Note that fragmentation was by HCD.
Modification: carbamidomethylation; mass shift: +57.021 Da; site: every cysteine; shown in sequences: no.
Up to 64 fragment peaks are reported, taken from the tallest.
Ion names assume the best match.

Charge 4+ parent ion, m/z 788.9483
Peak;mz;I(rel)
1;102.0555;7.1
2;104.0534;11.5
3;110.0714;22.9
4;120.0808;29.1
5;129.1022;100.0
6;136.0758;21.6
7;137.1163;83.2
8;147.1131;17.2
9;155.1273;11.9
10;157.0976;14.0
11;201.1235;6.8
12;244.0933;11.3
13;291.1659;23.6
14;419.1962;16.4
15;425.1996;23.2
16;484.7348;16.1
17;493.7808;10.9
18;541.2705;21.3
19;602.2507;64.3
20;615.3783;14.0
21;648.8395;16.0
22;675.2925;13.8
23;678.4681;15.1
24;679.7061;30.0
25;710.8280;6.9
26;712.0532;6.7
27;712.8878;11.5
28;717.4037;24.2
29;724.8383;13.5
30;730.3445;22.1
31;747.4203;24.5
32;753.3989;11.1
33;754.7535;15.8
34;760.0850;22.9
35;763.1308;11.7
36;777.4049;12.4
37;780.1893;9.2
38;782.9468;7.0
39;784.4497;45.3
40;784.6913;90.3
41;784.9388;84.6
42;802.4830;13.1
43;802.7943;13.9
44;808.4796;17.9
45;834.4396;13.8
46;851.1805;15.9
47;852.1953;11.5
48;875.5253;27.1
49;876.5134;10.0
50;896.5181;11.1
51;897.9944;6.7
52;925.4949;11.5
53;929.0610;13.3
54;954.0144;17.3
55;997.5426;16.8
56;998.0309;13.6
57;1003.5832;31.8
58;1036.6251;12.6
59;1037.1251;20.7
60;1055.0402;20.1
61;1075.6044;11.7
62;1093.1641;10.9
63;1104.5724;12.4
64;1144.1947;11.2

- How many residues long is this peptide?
  The peptide has 28 residues.

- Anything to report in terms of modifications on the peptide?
  Negative.

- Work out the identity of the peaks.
  147.1131 [y1]; 291.1659 [y3]; 747.4203 [y7]; 875.5253 [y8]; 1003.5832 [y9]; 615.3783 [y11^2]; 929.0610 [y16^2]; 1036.6251 [y18^2]; 1093.1641 [y19^2]; 808.4796 [y21^3]; 851.1805 [y22^3]; 602.2507 [b6]; 730.3445 [b7]; 484.7348 [b9^2]; 541.2705 [b10^2]; 648.8395 [b12^2]; 712.8878 [b13^2]; 777.4049 [b14^2]; 897.9944 [b16^2]; 679.7061 [b18^3]; 1075.6044 [b19^2]; 717.4037 [b19^3]; 760.0850 [b20^3]; 802.7943 [b21^3]; 129.1022 [y1-18]; 493.7808 [y9-17^2]; 425.1996 [b8-18^2]; 954.0144 [b17-17^2]; 784.4497 [p-18^4]; 784.6913 [p-17^4]; 201.1235 [internal LS]; 102.0555 [Imm-E]; 110.0714 [Imm-H]; 784.9388 [p-17^4 isotope]; 1037.1251 [y18^2 isotope]

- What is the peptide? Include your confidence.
  SGREGDKHTLSKKELKELIQKELTIGSK - 0.99

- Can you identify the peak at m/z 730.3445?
  The ion b7 gives the peak at m/z 730.3445; it corresponds to the first 7 residues (SGREGDK), charge 1+.

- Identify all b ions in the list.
  b6, b7, b9, b10, b12, b13, b14, b16, b18, b19, b20 and b21.